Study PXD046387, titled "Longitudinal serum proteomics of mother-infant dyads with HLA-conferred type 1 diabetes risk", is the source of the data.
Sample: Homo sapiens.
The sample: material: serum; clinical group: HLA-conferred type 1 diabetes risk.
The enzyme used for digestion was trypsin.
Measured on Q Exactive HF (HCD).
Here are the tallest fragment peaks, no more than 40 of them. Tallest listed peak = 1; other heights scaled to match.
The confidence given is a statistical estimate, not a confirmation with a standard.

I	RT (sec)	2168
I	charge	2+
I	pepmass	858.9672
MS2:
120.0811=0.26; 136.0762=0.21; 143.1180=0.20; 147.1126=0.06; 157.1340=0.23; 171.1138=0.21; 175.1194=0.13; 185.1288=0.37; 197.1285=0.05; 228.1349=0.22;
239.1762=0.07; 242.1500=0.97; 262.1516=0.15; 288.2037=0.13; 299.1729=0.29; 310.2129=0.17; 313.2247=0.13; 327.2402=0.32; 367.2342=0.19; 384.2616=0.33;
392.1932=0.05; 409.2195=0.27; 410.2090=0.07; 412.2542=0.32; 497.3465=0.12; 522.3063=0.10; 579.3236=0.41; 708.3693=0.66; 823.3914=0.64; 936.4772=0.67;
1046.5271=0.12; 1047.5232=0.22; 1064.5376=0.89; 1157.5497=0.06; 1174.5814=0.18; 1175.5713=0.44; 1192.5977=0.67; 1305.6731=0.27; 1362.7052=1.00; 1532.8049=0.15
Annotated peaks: y1 +R 175.1194, y2 +S 262.1516, y3 +F 409.2195, y4 +L 522.3063, y5 +G 579.3236, y6 +E 708.3693, y7 +D 823.3914, y8 +L 936.4772, y9 +Q 1064.5376, y10 +Q 1192.5977, y11 +L 1305.6731, y12 +G 1362.7052, y14 +GL 1532.8049, b2 +LA 185.1288, b3 +G 242.1500, b5 +LG 412.2542, y3-NH3 392.1932, y9-H2O 1046.5271, y9-NH3 1047.5232, y10-H2O 1174.5814, y10-NH3 1175.5713, a2 157.1340, a5 384.2616, int GL-CO 143.1180, int GL 171.1138, int GLG 228.1349, int GLQ 299.1729, imm F 120.0811
Possible sequences:
1. LAGLGLQQLDEGLFSR (confidence 99%)
Chemical formula: C76H125N21O24; Theoretical neutral mass: 1715.9206 Da; Precursor mass error: -0.5 ppm; Protein match: Vasorin (VASN, Q6EMK4); Organism: Homo sapiens; Precursor neutral mass: 1715.920 Da; Stretches of unproven order: L1-A2